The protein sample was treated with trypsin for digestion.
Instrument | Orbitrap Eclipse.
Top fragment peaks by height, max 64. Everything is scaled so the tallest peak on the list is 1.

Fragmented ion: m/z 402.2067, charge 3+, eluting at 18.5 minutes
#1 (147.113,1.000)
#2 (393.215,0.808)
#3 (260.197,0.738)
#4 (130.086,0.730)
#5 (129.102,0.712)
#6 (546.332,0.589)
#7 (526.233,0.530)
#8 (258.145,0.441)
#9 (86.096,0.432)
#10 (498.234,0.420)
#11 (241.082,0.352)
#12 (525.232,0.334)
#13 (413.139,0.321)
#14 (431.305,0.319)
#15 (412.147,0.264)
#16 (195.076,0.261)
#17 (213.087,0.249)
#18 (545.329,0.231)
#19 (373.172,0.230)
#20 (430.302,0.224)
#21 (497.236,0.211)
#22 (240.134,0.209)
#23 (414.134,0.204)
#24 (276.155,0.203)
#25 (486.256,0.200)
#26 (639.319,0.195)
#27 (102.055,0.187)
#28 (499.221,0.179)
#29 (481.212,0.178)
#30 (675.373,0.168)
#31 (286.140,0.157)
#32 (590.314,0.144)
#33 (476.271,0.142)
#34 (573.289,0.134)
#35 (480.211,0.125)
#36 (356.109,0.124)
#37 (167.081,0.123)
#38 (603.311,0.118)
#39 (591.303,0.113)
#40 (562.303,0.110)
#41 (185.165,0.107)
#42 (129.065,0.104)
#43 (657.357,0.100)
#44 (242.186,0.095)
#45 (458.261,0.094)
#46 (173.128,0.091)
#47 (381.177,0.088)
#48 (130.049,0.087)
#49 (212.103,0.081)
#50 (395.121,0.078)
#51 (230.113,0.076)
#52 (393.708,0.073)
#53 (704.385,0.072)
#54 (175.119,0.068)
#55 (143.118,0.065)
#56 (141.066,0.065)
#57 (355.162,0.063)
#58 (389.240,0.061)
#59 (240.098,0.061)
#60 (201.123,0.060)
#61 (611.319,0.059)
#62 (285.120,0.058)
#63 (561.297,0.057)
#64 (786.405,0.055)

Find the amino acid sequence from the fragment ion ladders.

The precursor m/z of 402.2067 at charge 3+ translates to a neutral mass of 1203.598 Da.

The y ladder begins at 19.018 (water plus a proton) and is read from the C-terminus:
y1 147.113: +128.095 = K
y2 276.155: +129.042 = E
y3 389.240: +113.085 = L/I
y4 476.271: +87.031 = S
y5 590.314: +114.043 = N
End of the y ladder to MH+: 614.29 = unidentified residues

b series | from N-terminus | start H+ (1.007):
b2 258.145: +257.138 = perhaps E + K, or R + T (order unknown)
b3 373.172: +115.027 = D
b4 486.256: +113.084 = L/I

Between the cleavages of b 486.256 and y 590.314, by the precursor mass: 129.04 = E

So far the sequence reads [257.138]DLENSLEK, with masses in place of the unread parts. Leu and Ile weigh the same, so both are written L.

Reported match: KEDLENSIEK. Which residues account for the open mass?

KE accounts for the 257.138 gap (calc. 257.138).
The whole peptide comes to 1203.598 Da, against 1203.598 measured.

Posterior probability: 99%
Assignments:
  147.113 y1
  276.155 y2
  389.240 y3
  476.271 y4
  590.314 y5
  258.145 b2
  373.172 b3
  486.256 b4
  129.102 y1-18
  130.086 y1-17
  458.261 y4-18
  573.289 y5-17
  240.134 b2-18
  355.162 b3-18
  86.096 L/I immonium
  102.055 E immonium